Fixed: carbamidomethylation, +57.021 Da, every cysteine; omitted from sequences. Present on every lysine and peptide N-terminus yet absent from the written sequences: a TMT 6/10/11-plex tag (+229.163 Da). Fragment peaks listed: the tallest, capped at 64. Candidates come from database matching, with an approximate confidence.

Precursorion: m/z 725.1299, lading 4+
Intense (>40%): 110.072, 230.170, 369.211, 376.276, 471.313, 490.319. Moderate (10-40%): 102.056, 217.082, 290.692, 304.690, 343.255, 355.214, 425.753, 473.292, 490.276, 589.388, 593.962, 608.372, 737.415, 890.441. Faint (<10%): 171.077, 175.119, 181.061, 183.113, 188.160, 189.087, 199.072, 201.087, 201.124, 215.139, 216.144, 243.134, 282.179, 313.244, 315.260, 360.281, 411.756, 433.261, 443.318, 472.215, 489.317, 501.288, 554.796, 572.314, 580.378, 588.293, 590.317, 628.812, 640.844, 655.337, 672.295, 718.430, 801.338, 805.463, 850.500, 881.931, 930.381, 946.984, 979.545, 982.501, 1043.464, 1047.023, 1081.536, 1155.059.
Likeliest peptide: IQHELEEAEERADIAESQ(deam)VNK
Match confidence: 0.50
Also possible: LQHELEEAEERADIAESQ(deam)VNK (confidence 0.50)
Leucine and isoleucine cannot be told apart here.
Observed mass: 2896.490 Da
Annotated peaks, assuming the first:
- 376.276: y1
- 490.319: y2
- 589.388: y3
- 718.430: y4
- 805.463: y5
- 343.255: b1
- 471.313: b2
- 608.372: b3
- 304.690: b3^2
- 737.415: b4
- 369.211: b4^2
- 850.500: b5
- 425.753: b5^2
- 979.545: b6
- 490.276: b6^2
- 554.796: b7^2
- 590.317: b8^2
- 890.441: b13^2
- 593.962: b13^3
- 946.984: b14^2
- 982.501: b15^2
- 655.337: b15^3
- 1047.023: b16^2
- 1155.059: b18^2
- 473.292: y2-NH3
- 881.931: b13-NH3^2
- 1081.536: b17-H2O^2
- 315.260: a1
- 443.318: a2
- 580.378: a3
- 189.087: ES-CO internal
- 199.072: ES-H2O internal
- 201.087: EA internal
- 215.139: EL-CO internal
- 217.082: ES internal
- 243.134: EL internal
- 472.215: ERAD internal
- 102.056: E immonium
- 110.072: H immonium
- 230.170: tag ion

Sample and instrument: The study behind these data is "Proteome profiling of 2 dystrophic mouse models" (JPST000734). Sample species: Mus musculus. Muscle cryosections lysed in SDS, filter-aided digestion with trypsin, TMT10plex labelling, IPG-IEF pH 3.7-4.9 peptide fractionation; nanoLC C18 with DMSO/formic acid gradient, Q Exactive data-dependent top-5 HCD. The sample: strain: C57BL/6 background; material: tibialis anterior muscle; health: mixed: healthy and Duchenne muscular dystrophy models; time: 16 weeks of age; multiplexed genotypes: wild type, mdx, mdx52 (3 mice each); fraction: IEF fraction 33. The peptides result from digestion with trypsin. Acquisition: HCD on Q Exactive.